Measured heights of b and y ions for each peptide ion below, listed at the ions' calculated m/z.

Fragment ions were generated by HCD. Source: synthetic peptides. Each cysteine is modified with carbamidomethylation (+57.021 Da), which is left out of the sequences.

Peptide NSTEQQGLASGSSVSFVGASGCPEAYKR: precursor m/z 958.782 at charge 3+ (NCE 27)
[175.119, 9](y1)  [202.082, 17](b2)  [303.130, 5](b3)  [303.214, 3](y2)  [382.208, 4](y6^2)
[432.173, 12](b4)  [462.224, 1](y7^2)  [466.277, 4](y3)  [490.735, 3](y8^2)  [534.251, 6](y9^2)
[537.314, 5](y4)  [560.231, 12](b5)  [569.769, 3](y10^2)  [598.280, 17](y11^2)  [647.814, 9](y12^2)
[688.290, 13](b6)  [721.348, 4](y13^2)  [745.311, 4](b7)  [763.410, 15](y6)  [764.864, 10](y14^2)
[814.398, 3](y15^2)  [857.914, 5](y16^2)  [858.395, 13](b8)  [901.431, 6](y17^2)  [923.440, 4](y7)
[929.432, 7](b9)  [929.941, 27](y18^2)  [973.457, 53](y19^2)  [980.462, 12](y8)  [1008.976, 83](y20^2)
[1016.464, 2](b10)  [1065.518, 19](y21^2)  [1067.494, 16](y9)  [1073.486, 1](b11)  [1094.029, 100](y22^2)
[1138.531, 7](y10)  [1158.058, 46](y23^2)  [1160.518, 1](b12)  [1195.552, 41](y11)  [1222.087, 29](y24^2)
[1247.550, 1](b13)  [1286.608, 17](y25^2)  [1294.621, 14](y12)  [1337.132, 8](y26^2)  [1346.618, 2](b14)
[1441.689, 5](y13)  [1528.721, 8](y14)  [1580.719, 1](b16)  [1627.790, 1](y15)  [1714.822, 1](y16)
[1801.854, 1](y17)  [1945.907, 1](y19)

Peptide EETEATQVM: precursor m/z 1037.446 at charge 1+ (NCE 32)
[150.058, 67](y1)  [249.127, 24](y2)  [259.092, 84](b2)  [360.140, 100](b3)  [377.185, 12](y3)
[489.183, 69](b4)  [560.220, 71](b5)  [661.268, 48](b6)  [789.326, 19](b7)

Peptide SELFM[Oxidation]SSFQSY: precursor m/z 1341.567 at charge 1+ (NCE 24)
[711.302, 25](b6)  [718.304, 23](y6)  [945.402, 45](b8)  [1012.408, 25](y8)  [1073.461, 100](b9)
[1160.493, 77](b10)

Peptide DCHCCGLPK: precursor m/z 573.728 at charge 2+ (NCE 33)
[147.113, 33](y1)  [244.166, 100](y2)  [357.250, 4](y3)  [413.124, 13](b3)  [414.271, 4](y4)
[436.199, 47](y7^2)  [516.215, 21](y8^2)  [573.154, 6](b4)  [574.302, 18](y5)  [733.185, 4](b5)
[734.332, 23](y6)  [790.207, 30](b6)  [871.391, 17](y7)  [903.291, 40](b7)

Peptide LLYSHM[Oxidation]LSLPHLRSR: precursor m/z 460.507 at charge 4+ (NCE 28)
[175.119, 2](y1)  [227.175, 9](b2)  [383.228, 6](y6^2)  [390.239, 1](b3)  [409.233, 1](y10^3)
[439.770, 2](y7^2)  [454.919, 35](y11^3)  [481.244, 1](b8^2)  [483.286, 9](y8^2)  [483.930, 26](y12^3)
[538.284, 100](y13^3)  [539.828, 15](y9^2)  [575.979, 41](y14^3)  [613.345, 15](y10^2)  [681.875, 6](y11^2)
[725.391, 10](y12^2)  [806.922, 1](y13^2)